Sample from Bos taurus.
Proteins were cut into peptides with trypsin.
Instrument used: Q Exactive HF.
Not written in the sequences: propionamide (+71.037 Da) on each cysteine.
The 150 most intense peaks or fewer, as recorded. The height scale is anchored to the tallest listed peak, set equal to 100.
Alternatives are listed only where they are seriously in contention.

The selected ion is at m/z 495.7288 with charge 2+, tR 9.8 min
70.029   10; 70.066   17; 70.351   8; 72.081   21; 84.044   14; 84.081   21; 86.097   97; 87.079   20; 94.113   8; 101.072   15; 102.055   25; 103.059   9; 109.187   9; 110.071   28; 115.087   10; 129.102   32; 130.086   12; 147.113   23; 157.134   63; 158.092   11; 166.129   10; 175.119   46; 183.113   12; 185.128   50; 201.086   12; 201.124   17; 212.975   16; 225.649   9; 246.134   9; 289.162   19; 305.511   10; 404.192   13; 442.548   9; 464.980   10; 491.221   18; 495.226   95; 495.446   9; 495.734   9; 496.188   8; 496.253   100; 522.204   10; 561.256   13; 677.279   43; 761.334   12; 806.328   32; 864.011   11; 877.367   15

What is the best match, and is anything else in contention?
LAEGESDNR
Confidence in the match: 0.99
Alternatives: none close

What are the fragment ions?
84.044,imm E-H2O
86.097,imm L/I
102.055,imm E
157.134,a2
158.092,y1-NH3
175.119,y1
185.128,b2
201.086,internal AE
289.162,y2
404.192,y3
491.221,y4
677.279,y6
806.328,y7
877.367,y8

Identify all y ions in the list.
y1, y2, y3, y4, y6, y7 and y8.

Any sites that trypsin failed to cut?
No.